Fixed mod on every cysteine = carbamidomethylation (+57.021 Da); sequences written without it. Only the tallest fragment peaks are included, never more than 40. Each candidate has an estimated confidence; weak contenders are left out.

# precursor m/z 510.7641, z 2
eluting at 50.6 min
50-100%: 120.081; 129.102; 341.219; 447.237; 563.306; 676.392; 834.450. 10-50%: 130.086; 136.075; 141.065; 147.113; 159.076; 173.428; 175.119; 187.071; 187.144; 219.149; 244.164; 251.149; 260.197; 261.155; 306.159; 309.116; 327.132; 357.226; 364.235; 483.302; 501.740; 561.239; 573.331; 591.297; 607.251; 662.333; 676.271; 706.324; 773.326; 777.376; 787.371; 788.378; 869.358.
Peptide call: ADGTISSEIK
Confidence in the match: 0.99
Mods: none
Chemical formula: C42H73N11O18
Theoretical neutral mass: 1019.5135 Da
Share of listed intensity explained: 31%
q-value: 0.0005
From protein: Selenocysteine insertion sequence-binding protein 2 (SECISBP2, Q96T21)
Precursor neutral mass: 1019.514 Da
Ions assigned: 129.102 y1-H2O | 130.086 y1-NH3 | 147.113 y1 | 159.076 a2 | 187.071 b2 | 260.197 y2 | 327.132 b4-H2O | 563.306 y5 | 676.392 y6 | 834.450 y8

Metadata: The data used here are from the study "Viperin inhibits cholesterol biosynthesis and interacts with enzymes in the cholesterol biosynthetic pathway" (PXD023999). Material from Homo sapiens was analysed. Recorded for this sample: strain: HEK293T; material: cells; genotype: 3x-FLAG-viperin overexpression; treatment: anti-FLAG pull-down; extract: anti-FLAG immunoprecipitation. Proteins were cut into peptides with trypsin. Spectra were recorded on Orbitrap Fusion using HCD fragmentation.